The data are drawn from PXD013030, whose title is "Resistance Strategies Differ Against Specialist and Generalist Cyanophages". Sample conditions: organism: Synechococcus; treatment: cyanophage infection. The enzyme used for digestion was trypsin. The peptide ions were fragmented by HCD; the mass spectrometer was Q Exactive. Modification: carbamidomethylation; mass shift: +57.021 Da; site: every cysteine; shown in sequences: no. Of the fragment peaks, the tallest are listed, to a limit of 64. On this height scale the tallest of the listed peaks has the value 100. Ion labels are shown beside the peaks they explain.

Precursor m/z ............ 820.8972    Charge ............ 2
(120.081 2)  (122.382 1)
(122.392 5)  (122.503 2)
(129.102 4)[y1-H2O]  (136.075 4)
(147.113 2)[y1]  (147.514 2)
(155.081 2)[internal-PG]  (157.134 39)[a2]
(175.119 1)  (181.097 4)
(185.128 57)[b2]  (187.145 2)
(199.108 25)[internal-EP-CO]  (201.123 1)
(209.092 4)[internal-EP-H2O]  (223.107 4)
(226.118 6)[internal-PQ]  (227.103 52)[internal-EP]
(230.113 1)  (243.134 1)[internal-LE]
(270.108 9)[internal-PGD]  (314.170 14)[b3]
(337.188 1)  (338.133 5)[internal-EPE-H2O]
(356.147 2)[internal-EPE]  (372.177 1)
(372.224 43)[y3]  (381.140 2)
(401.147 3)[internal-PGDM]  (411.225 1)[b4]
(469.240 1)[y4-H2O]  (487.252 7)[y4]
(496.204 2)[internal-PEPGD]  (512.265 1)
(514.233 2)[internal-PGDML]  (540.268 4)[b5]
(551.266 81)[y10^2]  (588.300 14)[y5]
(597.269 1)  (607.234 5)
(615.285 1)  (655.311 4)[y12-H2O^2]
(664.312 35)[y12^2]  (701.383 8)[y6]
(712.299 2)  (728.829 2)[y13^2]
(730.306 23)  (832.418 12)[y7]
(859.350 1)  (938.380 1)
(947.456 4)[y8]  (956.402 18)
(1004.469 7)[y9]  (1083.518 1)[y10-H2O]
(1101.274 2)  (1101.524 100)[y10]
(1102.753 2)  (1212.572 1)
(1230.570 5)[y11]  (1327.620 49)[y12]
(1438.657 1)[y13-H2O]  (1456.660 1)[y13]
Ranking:
1. ALEPEPGDMLTDPQK (very strong)
Elemental formula: C70H113N17O26S; Precursor mass error: +2.1 ppm; Bond coverage: 12 of 14; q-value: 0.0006; Neutral mass: 1639.780 Da; Order not fixed by the main ion series: A1-L2, P13-Q14